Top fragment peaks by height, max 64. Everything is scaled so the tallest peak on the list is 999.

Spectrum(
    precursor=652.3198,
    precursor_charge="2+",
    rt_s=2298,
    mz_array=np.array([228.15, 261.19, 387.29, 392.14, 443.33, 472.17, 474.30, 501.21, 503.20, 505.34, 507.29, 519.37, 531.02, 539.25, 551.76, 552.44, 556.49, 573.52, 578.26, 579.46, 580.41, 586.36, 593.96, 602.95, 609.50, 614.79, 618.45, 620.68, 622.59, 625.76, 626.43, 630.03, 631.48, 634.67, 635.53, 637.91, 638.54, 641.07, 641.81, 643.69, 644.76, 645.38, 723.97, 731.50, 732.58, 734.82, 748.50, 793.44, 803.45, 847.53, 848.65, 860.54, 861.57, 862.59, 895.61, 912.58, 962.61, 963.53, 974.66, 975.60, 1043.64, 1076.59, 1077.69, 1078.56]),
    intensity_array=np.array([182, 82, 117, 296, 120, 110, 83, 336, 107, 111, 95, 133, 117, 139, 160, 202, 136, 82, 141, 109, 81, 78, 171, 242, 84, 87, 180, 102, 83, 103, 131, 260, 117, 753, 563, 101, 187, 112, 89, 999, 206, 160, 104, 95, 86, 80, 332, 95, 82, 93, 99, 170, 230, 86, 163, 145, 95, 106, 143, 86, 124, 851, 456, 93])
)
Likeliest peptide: VQNDVNEIMNK - 0.99
Backbone bonds with an ion: 9 of 10
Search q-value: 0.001
Measured neutral mass: 1302.625 Da
Order not shown by the fragments: N10-K11
Assignments: y2 at 261.19, y3 at 392.14, y4 at 505.34, y5 at 634.67, y6 at 748.50, y7 at 847.53, y8 at 962.61, y9 at 1076.59, y10^2+ at 602.95, b2 at 228.15, b5 at 556.49, b8 at 912.58, b9 at 1043.64, b8-NH3 at 895.61, b5-NH3 or y9^2+ at 539.25, precursor-H2O^2+ at 643.69, y9 M+1 at 1077.69

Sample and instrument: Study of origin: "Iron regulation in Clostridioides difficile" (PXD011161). The biological material was derived from Clostridioides difficile 050-P50-2011. Sample conditions: material: cells (cytoplasmic proteome); genotype: wild type; treatment: low iron; dose: 0.2 µM iron; time: exponential growth phase; medium: Clostridium difficile minimal medium (CDMM). The proteins underwent trypsin digestion. Peptides were fragmented with CID and the spectra were recorded on LTQ Orbitrap Elite. Fragment m/z values are accurate only to about 0.5.